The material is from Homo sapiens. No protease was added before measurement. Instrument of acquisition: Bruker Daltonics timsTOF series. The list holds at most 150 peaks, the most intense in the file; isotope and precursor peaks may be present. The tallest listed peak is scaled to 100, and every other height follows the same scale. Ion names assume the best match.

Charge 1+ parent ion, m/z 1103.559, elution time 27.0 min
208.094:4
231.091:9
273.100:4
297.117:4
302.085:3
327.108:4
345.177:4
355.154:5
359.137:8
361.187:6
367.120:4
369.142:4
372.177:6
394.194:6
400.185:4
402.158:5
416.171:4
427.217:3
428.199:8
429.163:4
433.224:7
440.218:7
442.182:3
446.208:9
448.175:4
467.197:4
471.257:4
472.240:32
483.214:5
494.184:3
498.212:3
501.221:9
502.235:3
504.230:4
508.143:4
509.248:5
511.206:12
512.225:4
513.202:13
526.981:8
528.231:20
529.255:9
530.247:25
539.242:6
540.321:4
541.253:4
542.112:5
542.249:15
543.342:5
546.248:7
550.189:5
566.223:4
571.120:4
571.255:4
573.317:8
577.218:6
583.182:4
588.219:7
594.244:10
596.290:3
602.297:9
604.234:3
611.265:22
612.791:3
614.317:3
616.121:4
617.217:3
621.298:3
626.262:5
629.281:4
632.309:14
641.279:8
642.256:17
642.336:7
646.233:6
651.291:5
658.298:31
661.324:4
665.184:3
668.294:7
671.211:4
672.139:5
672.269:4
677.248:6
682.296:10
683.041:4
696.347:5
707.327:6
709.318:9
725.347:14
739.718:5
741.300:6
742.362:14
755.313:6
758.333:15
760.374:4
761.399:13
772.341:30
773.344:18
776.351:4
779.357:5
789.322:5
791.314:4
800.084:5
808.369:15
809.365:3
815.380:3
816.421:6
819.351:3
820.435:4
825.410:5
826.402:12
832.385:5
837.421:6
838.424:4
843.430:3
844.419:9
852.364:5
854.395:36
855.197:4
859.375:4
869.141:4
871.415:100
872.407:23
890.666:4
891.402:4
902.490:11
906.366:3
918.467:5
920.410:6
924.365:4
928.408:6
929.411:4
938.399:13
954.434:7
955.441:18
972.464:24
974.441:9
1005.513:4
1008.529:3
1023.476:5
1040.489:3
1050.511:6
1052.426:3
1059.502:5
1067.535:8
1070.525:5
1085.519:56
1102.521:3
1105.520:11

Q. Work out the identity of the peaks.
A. {"632.309": "y_6", "760.374": "y_7", "231.091": "b_2", "472.240": "b_4", "529.255": "b_5", "658.298": "b_6", "772.341": "b_7", "871.415": "b_8", "972.464": "b_9", "614.317": "y_6-H2O", "742.362": "y_7-H2O", "512.225": "b_5-NH3", "641.279": "b_6-NH3", "755.313": "b_7-NH3", "854.395": "b_8-NH3", "954.434": "b_9-H2O", "955.441": "b_9-NH3", "1085.519": "precursor-H2O", "400.185": "internal GENV", "429.163": "internal QGEN", "773.344": "b_7 13C", "872.407": "b_8 13C"}

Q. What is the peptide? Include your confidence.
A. TEIQGENVTL
ID confidence: 0.99

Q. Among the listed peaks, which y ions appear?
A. y6 and y7.

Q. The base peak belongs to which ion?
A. The peak at m/z 871.415 is assigned to b_8, which represents the first 8 residues (TEIQGENV), charge 1+.